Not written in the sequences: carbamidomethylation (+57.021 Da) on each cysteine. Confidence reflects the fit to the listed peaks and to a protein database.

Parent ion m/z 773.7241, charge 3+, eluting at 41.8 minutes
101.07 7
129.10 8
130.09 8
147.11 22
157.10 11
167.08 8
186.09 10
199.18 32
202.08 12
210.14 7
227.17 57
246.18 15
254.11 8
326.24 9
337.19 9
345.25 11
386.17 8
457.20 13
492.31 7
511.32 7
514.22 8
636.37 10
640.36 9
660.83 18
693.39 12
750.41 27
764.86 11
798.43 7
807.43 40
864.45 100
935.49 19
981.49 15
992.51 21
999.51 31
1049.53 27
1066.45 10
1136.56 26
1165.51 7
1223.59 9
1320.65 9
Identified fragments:
y1 147.11
y2 246.18
y3 345.25
y4 492.31
y6 636.37
y7 693.39
y8 750.41
y9 807.43
y10 864.45
y11 935.49
y12 992.51
y13 1049.53
y14 1136.56
b2 227.17
b3 326.24
b5 511.32
b6 640.36
y1-H2O 129.10
y1-NH3 130.09
a2 199.18
internal-VG 157.10
internal-GQ 186.09
internal-SN 202.08
internal-SSNP 386.17
immonium Q 101.07
Putative IDs:
- ILVGQEGSSNPTSGGAGGGGGSFVVK (99%)
Calculated mass: 2318.1503 Da; Precursor mass error: +0.1 ppm; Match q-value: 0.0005; Source protein: Uncharacterized protein LOC116295397 (LOC116295397, A0A6P8HUT3); Location: 340-365

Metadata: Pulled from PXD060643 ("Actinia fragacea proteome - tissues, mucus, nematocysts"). Sample species: Actinia fragacea. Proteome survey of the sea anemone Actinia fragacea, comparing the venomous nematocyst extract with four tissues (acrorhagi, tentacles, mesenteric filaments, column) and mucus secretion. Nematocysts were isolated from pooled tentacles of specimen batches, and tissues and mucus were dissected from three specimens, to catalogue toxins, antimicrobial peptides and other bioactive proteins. Sample conditions: extract: SDT buffer protein extract, trypsin digest. Protease used: trypsin. Instrument of acquisition: Q Exactive HF.